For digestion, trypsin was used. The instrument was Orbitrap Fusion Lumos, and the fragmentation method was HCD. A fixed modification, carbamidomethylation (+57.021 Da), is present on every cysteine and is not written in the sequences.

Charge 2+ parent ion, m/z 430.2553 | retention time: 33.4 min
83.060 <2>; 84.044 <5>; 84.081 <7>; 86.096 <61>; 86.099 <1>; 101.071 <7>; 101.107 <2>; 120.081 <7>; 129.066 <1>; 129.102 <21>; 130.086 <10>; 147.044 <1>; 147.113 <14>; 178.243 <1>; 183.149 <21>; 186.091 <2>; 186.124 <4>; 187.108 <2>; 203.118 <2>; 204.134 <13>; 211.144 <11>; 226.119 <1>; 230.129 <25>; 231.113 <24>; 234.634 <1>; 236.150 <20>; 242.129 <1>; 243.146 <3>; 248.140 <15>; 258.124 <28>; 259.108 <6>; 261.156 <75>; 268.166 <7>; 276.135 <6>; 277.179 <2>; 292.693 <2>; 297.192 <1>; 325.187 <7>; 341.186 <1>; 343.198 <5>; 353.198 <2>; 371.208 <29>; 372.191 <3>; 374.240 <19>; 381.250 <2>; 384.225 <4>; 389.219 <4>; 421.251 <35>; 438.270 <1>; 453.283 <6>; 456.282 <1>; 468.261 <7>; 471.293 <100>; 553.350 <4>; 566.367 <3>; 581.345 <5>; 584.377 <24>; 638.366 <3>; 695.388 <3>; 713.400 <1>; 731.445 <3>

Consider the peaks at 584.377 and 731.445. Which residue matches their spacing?
The gap comes to 147.068. The residue that fits is phenylalanine (F), residue mass 147.068.

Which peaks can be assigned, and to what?
84.044 [Q-NH3 immonium]; 84.081 [K-NH3 immonium]; 86.096 [L/I immonium]; 101.071 [a1+]; 101.107 [K immonium]; 120.081 [F immonium]; 129.102 [y1-H2O+]; 130.086 [y1-NH3+]; 147.113 [y1+]; 183.149 [int. LP-CO]; 186.124 [y2-H2O+]; 187.108 [y2-NH3+]; 204.134 [y2+]; 211.144 [int. LP]; 236.150 [y5++]; 243.146 [y3-H2O+]; 248.140 [a2+]; 258.124 [b2-H2O+]; 259.108 [b2-NH3+]; 261.156 [y3+]; 268.166 [int. PIG]; 276.135 [b2+]; 292.693 [y6++]; 325.187 [int. PIGG]; 371.208 [b3-H2O+]; 372.191 [b3-NH3+]; 374.240 [y4+]; 381.250 [int. LPIG]; 389.219 [b3+]; 421.251 [prec-H2O++]; 468.261 [b4-H2O+]; 471.293 [y5+]; 581.345 [b5-H2O+]; 584.377 [y6+]; 638.366 [b6-H2O+]; 695.388 [b7-H2O+]; 713.400 [b7+]; 731.445 [y7+]

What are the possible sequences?
QFLPIGGK
Conf.: confident
Not ruled out: none close

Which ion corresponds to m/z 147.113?
m/z 147.113 is identified as y1+, representing the last residue (K), charge 1+.

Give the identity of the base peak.
That peak, m/z 471.293, is y5+: the last 5 residues (PIGGK), charge 1+.